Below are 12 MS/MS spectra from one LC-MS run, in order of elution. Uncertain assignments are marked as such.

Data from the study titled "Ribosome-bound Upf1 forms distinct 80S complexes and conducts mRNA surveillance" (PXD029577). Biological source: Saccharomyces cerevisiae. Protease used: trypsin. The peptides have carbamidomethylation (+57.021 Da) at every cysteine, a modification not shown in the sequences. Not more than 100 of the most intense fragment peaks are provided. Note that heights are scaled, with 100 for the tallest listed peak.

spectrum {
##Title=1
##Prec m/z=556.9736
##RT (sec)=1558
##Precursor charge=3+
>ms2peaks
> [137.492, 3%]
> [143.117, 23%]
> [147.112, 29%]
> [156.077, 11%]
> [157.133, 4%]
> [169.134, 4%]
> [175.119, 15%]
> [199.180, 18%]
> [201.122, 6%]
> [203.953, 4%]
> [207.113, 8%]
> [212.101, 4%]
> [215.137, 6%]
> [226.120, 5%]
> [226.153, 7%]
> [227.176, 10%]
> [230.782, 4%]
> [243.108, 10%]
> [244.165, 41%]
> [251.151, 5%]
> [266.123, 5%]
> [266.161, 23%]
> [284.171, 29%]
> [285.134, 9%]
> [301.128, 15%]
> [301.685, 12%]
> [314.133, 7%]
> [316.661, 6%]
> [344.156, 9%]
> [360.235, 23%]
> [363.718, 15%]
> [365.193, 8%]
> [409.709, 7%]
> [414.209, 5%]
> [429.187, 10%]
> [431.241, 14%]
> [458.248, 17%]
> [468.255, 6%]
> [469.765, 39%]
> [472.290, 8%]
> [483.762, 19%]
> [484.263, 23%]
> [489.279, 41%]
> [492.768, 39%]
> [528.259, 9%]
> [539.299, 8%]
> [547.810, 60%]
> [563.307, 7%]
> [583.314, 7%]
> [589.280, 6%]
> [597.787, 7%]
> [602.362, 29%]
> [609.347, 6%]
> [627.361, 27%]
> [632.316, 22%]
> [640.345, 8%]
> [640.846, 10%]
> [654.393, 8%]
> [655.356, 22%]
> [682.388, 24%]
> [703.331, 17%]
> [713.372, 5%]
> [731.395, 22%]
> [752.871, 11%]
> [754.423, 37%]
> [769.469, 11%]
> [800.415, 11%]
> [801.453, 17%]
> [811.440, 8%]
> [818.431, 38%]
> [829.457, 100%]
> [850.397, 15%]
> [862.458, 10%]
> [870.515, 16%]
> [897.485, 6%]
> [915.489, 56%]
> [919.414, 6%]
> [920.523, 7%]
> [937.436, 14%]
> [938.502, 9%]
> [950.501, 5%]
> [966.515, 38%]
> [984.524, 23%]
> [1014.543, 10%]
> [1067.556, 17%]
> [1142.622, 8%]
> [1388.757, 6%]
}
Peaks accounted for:
y1 175.119
y3 360.235
y4 489.279
y5 602.362
y5^2 301.685
y6 731.395
y7 818.431
y8 915.489
y8^2 458.248
y9 1014.543
y10 1142.622
y11^2 640.345
b2 227.176
b5 655.356
b6 754.423
b8 938.502
b8^2 469.765
b9 1067.556
y7-H2O 800.415
y8-H2O 897.485
y10-NH3^2 563.307
y12-NH3^2 713.372
a2 199.180
a5 627.361
PSE internal 314.133
HQV internal 365.193
YHQ internal 429.187
YHQV internal 528.259
y11^2 isotope 640.846
Shortlist:
- LLYHQVPSEIEGKR: secure, 99%
Mass error: -0.3 ppm
Order not shown by the fragments: G12-K13

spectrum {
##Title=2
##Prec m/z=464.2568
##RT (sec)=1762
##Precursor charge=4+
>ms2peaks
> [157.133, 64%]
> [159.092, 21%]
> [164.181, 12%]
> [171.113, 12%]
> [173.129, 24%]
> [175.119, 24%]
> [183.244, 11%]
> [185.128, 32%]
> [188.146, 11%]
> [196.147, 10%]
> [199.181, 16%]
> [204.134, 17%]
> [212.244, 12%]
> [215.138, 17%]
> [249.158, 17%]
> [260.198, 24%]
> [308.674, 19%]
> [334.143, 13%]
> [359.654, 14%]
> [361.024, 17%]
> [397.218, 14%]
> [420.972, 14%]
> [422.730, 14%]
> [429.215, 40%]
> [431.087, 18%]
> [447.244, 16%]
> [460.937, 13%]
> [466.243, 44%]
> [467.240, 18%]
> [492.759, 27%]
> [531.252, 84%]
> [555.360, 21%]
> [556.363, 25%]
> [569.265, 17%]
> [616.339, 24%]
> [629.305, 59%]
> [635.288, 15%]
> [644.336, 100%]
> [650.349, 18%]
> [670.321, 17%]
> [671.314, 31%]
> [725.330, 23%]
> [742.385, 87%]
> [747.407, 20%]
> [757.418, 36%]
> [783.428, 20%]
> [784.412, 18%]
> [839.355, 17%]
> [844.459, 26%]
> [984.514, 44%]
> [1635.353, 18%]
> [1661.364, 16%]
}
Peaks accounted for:
y2 260.198
y7 783.428
y9 984.514
y9^2 492.759
b5 531.252
b6 644.336
b7 757.418
a6 616.339
Shortlist:
- TSRGEIIISNDGHTILK: probable, 90%
Mass error: -1.4 ppm
Source protein: T-complex protein 1 subunit delta (CCT4, P39078)
Organism: Saccharomyces cerevisiae
Order not shown by the fragments: T1-E5, S9-N10, D11-I15, L16-K17

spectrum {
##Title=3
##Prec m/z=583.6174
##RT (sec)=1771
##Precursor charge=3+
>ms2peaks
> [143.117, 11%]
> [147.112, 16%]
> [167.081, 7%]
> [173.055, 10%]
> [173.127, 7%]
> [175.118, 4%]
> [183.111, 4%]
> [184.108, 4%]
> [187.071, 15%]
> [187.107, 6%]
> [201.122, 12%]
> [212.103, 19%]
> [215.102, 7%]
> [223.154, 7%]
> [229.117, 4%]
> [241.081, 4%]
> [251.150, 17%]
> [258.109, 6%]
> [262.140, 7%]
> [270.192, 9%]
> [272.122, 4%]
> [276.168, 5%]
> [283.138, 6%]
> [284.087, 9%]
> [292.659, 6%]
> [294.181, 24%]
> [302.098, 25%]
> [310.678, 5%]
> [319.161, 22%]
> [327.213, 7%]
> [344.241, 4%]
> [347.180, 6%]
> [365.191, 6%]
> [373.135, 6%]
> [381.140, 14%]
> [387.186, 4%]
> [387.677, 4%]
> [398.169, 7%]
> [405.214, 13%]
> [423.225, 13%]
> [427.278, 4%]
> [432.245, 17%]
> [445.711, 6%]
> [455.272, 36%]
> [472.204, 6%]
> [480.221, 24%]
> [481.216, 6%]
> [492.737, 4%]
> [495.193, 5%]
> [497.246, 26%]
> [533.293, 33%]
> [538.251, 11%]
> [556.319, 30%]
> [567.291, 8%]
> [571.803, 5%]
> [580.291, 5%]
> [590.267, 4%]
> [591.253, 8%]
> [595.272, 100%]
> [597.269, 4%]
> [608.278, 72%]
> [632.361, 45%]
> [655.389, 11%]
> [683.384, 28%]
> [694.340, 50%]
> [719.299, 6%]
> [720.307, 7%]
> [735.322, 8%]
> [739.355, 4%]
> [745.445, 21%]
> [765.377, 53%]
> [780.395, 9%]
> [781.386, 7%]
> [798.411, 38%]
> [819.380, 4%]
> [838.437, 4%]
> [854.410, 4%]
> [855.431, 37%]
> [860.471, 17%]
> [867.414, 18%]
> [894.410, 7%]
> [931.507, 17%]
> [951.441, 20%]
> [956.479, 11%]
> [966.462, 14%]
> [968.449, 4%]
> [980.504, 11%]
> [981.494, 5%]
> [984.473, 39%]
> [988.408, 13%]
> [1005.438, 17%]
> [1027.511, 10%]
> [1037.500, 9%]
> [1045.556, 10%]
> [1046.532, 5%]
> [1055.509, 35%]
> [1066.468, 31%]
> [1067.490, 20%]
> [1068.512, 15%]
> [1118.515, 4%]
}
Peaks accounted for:
y1 147.112
y2 294.181
y3 423.225
y4 538.251
y5 595.272
y6 694.340
y7 765.377
y9 951.441
y10 1066.468
b2 270.192
b3 327.213
b4 455.272
b5^2 292.659
b6 683.384
b7 798.411
b8 855.431
b9 984.473
b9^2 492.737
b10 1055.509
y3-H2O 405.214
b5-NH3 567.291
b7-H2O 780.395
b7-NH3 781.386
b9-H2O 966.462
b10-H2O 1037.500
a4 427.278
a6 655.389
a9 956.479
a10 1027.511
DG internal 173.055
GE internal 187.071
VD-CO internal 187.107
EV-CO internal 201.122
VD internal 215.102
EV internal 229.117
QE internal 258.109
VDG internal 272.122
DGE-H2O internal 284.087
DGE internal 302.098
DGEA internal 373.135
QEVD internal 472.204
Shortlist:
- RIGQEVDGEAVGDEFK: secure, 99%
Mass error: -4.2 ppm
Source protein: Small ribosomal subunit protein eS6A (RPS6A, P0CX37)
Organism: Saccharomyces cerevisiae
Order not shown by the fragments: R1-I2

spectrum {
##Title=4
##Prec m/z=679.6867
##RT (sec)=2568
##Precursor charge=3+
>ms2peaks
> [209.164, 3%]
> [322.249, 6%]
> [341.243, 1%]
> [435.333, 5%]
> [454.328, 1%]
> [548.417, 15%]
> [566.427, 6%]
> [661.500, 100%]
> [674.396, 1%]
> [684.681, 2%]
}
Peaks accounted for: no assignments
Shortlist:
- TVISPDPNLSIDEVAVPDR: uncertain, 60%
- something unlisted: uncertain, 40%

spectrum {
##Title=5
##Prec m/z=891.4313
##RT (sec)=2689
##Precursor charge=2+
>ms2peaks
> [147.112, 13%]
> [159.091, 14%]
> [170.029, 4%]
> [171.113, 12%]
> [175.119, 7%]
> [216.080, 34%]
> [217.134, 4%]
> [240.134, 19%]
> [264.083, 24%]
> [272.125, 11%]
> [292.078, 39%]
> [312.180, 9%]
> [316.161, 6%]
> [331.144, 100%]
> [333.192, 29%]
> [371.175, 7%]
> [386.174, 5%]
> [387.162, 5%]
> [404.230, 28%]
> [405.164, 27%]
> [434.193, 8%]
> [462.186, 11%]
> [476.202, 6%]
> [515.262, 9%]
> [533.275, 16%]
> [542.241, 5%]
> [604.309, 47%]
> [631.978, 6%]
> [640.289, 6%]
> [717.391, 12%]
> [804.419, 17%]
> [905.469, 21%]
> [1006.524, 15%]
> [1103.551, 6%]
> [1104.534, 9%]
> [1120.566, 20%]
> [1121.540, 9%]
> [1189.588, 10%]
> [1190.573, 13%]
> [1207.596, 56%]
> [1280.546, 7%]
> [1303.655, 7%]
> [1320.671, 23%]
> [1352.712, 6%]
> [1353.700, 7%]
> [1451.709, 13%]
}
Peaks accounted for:
y1 147.112
y2 333.192
y3 404.230
y4 533.275
y5 604.309
y6 717.391
y7 804.419
y8 905.469
y9 1006.524
y10 1120.566
y11 1207.596
y12 1320.671
y13 1451.709
b2 171.113
b3 331.144
b4 462.186
y2-NH3 316.161
y4-H2O 515.262
y10-NH3 1103.551
y11-H2O 1189.588
y11-NH3 1190.573
y12-NH3 1303.655
CM-CO internal 264.083
AEA internal 272.125
CM internal 292.078
CML internal 405.164
Imm-W 159.091
Shortlist:
- AVCMLSNTTSIAEAWK: secure, 99%
Mass error: -0.4 ppm
Source protein: Tubulin alpha-1 chain (TUB1, P09733)
Organism: Saccharomyces cerevisiae
Order not shown by the fragments: A1-V2

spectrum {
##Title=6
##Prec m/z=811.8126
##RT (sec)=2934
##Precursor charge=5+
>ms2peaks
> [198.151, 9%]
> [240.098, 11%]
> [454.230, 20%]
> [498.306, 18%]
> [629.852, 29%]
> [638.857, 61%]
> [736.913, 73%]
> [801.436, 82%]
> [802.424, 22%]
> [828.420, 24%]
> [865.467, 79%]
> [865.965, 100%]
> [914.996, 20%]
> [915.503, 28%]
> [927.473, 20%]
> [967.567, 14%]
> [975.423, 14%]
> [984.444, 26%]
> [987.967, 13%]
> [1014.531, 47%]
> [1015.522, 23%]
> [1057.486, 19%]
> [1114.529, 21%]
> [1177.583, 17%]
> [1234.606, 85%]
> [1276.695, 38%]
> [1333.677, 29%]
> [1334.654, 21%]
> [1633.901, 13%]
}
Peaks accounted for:
y4 498.306
y7 828.420
y9 1014.531
y10 1177.583
y11 1234.606
y12 1333.677
y19^2 1057.486
b9 967.567
b12 1276.695
b12^2 638.857
b14^2 736.913
b15^2 801.436
b16^2 865.467
b17^2 914.996
b12-H2O^2 629.852
PVEQ internal 454.230
b16^2 isotope 865.965
b17^2 isotope 915.503
Shortlist:
- RAPLSLLESHTAPVEQVIFDSTDNTVGYSVSQDHTIK: probable, 90%
Mass error: -0.4 ppm
Source protein: Ribosome biogenesis protein YTM1 (YTM1, Q12024)
Organism: Saccharomyces cerevisiae
Order not shown by the fragments: R1-S9, H10-A12, P13-V14, F19-T25, S29-V30, S31-D33, H34-K37

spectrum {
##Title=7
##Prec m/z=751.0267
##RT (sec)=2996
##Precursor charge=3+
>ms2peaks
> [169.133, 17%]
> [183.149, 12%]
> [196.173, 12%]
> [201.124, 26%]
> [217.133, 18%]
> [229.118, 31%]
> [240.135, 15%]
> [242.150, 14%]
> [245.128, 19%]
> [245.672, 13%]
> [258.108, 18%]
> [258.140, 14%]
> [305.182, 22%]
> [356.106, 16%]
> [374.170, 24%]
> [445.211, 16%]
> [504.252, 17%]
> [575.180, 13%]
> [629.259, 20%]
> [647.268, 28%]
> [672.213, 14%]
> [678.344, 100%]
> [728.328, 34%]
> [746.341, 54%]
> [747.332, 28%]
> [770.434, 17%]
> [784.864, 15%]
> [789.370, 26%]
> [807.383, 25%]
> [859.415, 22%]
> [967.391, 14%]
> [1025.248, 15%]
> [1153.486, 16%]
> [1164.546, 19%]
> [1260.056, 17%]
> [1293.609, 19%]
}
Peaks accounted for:
y3 305.182
y6 678.344
y7 807.383
y10 1164.546
y11 1293.609
b5 647.268
b6 746.341
b7 859.415
y7-H2O 789.370
b5-H2O 629.259
b6-H2O 728.328
EV-CO internal 201.124
PF-CO internal 217.133
EV internal 229.118
IQ internal 242.150
PF internal 245.128
QE internal 258.108
EPF internal 374.170
PFEA internal 445.211
Shortlist:
- EM[+15.9949]IQEVIVEEDLEPFEASK: probable, 90%
Mass error: -1.4 ppm
Source protein: Fatty acid synthase subunit alpha (FAS2, P19097)
Organism: Saccharomyces cerevisiae
Order not shown by the fragments: E1-E5, E10-L12, P14-E16, A17-K19

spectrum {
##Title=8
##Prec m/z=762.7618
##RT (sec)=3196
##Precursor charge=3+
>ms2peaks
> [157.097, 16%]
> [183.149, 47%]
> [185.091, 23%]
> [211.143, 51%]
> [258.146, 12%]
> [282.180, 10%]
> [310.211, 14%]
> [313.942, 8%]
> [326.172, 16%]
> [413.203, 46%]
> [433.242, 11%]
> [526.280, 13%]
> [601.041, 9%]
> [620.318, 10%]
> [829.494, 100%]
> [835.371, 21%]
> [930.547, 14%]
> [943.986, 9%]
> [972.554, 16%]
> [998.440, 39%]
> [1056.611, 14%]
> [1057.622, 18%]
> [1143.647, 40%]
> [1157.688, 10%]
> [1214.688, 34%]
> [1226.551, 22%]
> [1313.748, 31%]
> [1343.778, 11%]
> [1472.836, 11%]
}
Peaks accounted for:
y8 930.547
y10 1157.688
y12 1343.778
y13 1472.836
y17^2 972.554
b3-NH3 326.172
Shortlist:
- LTQPINFESVNITLQEALKK: probable, 90%
Mass error: +0.2 ppm
Source protein: Ubiquitin carboxyl-terminal hydrolase 15 (UBP15, P50101)
Organism: Saccharomyces cerevisiae
Order not shown by the fragments: L1-Q3, P4-F7, S9-V10, N11-I12, T13-K20

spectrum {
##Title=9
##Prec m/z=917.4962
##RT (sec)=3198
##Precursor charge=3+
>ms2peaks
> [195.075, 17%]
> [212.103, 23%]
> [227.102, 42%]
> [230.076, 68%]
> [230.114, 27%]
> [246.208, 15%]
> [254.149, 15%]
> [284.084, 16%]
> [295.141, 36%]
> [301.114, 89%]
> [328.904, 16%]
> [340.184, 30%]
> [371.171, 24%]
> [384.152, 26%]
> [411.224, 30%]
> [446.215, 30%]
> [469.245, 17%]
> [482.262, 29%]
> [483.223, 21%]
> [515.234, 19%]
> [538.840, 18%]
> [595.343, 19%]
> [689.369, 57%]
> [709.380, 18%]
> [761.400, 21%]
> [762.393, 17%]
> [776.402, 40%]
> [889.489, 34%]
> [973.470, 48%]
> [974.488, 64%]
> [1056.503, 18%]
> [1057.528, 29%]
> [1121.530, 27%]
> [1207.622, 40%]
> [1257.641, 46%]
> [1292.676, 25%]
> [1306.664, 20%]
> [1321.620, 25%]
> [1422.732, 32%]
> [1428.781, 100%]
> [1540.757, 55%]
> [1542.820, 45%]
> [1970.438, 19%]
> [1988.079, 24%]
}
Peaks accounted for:
y7 689.369
y8 776.402
y9 889.489
y14 1428.781
y15 1542.820
b2 230.076
b3 301.114
b3-NH3 284.084
GPG internal 212.103
PEI internal 340.184
PEIA internal 411.224
PGPGH internal 446.215
PEIAA internal 482.262
PEIAAL internal 595.343
Shortlist:
- NDAITVPEIAALNPDTLLISPGPGHPK: probable, 90%
Mass error: +0.6 ppm
Source protein: Multifunctional tryptophan biosynthesis protein (TRP3, P00937)
Organism: Saccharomyces cerevisiae
Order not shown by the fragments: N1-D2, I4-L12, P14-L18, P21-K27

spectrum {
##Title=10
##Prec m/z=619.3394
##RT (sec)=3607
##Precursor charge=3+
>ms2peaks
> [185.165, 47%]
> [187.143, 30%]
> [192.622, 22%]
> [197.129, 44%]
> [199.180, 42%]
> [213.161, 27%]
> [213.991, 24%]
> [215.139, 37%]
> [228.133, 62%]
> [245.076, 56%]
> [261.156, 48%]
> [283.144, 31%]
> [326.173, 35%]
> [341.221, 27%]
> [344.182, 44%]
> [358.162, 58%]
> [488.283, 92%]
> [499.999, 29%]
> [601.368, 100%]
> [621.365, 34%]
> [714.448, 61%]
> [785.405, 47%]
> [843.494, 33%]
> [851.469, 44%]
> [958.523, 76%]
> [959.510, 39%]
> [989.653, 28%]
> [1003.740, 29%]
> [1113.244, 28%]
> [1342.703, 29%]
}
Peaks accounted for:
y2 261.156
y4 488.283
y5 601.368
y6 714.448
y7 843.494
y8 958.523
b2 215.139
b3 344.182
b7 785.405
b2-H2O 197.129
b3-H2O 326.173
a2 187.143
IN internal 228.133
DE internal 245.076
LIN internal 341.221
EID internal 358.162
Shortlist:
- ITELQAEIDELININK: secure, 99%
Mass error: +1.4 ppm
Source protein: GTPase-activating protein GYP5 (GYP5, Q12344)
Organism: Saccharomyces cerevisiae
Order not shown by the fragments: I1-T2, L4-E7, N13-I14, N15-K16

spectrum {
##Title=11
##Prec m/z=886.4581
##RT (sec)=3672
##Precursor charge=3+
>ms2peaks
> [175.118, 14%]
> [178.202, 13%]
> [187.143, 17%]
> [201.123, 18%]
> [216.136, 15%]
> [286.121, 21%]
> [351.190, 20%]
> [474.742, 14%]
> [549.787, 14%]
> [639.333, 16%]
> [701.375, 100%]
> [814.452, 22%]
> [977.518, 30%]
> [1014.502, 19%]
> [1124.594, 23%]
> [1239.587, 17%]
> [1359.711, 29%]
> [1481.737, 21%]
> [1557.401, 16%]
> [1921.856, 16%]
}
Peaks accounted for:
y1 175.118
y6 701.375
y6^2 351.190
y7 814.452
y8 977.518
y9 1124.594
a2 187.143
LS internal 201.123
Shortlist:
- TLSYLLDGTVLNQDFYIPMQGIR: probable, 90%
Mass error: -1.7 ppm
Source protein: Alanine/arginine aminopeptidase (AAP1, P37898)
Organism: Saccharomyces cerevisiae
Order not shown by the fragments: T1-D14, P18-I22

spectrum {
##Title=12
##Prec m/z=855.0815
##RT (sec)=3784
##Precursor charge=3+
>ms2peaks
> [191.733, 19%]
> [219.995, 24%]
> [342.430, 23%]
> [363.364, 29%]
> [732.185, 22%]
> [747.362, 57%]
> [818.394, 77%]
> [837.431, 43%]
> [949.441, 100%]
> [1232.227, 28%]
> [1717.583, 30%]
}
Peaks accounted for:
y6 747.362
y7 818.394
y8 949.441
b8-H2O 837.431
Shortlist:
- VTIEDPSIVAEMDTIMANVETER: uncertain, 60%
- something unlisted: uncertain, 40%